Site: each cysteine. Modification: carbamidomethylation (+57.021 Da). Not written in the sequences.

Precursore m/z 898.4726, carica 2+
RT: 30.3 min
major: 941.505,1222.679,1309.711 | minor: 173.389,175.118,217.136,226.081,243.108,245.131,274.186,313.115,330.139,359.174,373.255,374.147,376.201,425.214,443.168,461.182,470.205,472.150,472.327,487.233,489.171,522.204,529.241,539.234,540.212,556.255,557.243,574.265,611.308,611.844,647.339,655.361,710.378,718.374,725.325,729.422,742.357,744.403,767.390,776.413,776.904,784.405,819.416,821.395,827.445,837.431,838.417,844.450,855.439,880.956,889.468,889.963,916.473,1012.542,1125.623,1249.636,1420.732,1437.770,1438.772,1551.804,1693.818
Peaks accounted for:
ion	m/z
y1	175.118
y2	274.186
y3	373.255
y4	472.327
y6	729.422
y7	844.450
y8	941.505
y9	1012.542
y10	1125.623
y11	1222.679
y11^2	611.844
y12	1309.711
y12^2	655.361
y13	1437.770
y14	1551.804
y14^2	776.413
b2	245.131
b3	359.174
b4	487.233
b5	574.265
b7	784.405
b8	855.439
y13-NH3	1420.732
y13-H2O^2	710.378
b4-NH3	470.205
b5-H2O	556.255
b5-NH3	557.243
b7-NH3	767.390
b8-H2O	837.431
b8-NH3	838.417
a2	217.136
a8	827.445
prec-H2O^2	889.468
prec-NH3^2	889.963
int. NQ	243.108
int. NQS	330.139
int. MNQ	374.147
int. MNQS	461.182
y13 isotope	1438.772
First choice: IMNQSPLAPDQEVVVR
Assignment confidence: 99%
Other candidates: none close
Modifications: none
Formula: C77H130N22O25S
Matched intensity: 88%
Bond coverage: 13 of 15
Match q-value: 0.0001
Protein match: Uncharacterized protein (FEAC_23570, A0A0D8FRH0)
Taxon: Ferrimicrobium acidiphilum
Observed mass: 1794.931 Da

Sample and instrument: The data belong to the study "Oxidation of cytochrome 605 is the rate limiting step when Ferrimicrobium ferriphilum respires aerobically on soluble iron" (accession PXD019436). Species: Ferrimicrobium acidiphilum DSM 19497. Recorded for this sample: run type: fraction series; strain: DSM 19497; material: cells; fraction: basic reverse phase fraction 09. Digestion enzyme: trypsin. MS/MS on Orbitrap Fusion, fragmentation by HCD.